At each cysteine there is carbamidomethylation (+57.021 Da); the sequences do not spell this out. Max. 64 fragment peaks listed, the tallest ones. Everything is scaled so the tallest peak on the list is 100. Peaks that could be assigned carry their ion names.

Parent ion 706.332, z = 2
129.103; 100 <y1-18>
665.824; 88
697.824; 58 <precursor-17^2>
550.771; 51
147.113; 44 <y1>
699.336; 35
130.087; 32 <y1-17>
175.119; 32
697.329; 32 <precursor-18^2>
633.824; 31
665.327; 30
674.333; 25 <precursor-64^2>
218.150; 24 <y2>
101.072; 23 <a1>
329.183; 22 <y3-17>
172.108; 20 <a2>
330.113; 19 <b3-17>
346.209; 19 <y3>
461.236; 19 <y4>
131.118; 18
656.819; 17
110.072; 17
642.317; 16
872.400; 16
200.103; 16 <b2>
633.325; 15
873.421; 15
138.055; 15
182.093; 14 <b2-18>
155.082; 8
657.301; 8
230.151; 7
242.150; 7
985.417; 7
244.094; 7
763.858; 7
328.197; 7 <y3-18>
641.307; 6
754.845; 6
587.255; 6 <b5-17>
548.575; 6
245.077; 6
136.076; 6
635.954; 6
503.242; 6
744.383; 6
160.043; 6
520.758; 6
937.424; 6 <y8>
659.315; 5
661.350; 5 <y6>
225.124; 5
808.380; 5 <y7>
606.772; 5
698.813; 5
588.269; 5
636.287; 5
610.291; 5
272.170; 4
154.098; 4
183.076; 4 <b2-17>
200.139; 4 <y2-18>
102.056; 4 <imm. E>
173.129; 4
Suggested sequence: QAM[+15.9949]KEM[+15.9949]SIDQAK
Probability: 99%
PTMs: oxidation on M3 and oxidation on M6
Chemical formula: C56H98N16O22S2
Matched intensity: 48%
Backbone bonds with an ion: 8 of 11
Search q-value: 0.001
Protein: Solute carrier family 12 member 2 (SLC12A2, P55011)

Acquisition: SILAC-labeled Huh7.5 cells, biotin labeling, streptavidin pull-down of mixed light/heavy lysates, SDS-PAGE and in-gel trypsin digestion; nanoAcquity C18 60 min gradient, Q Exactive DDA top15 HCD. Conditions of this sample: organism: Homo sapiens; hepatitis C virus; strain: Huh7.5; material: cell lysate streptavidin pull-down; extract: biotinylated proteins, streptavidin enrichment, in-gel trypsin digest. The digest was prepared with trypsin. Fragmentation was carried out by HCD, with Q Exactive as the instrument.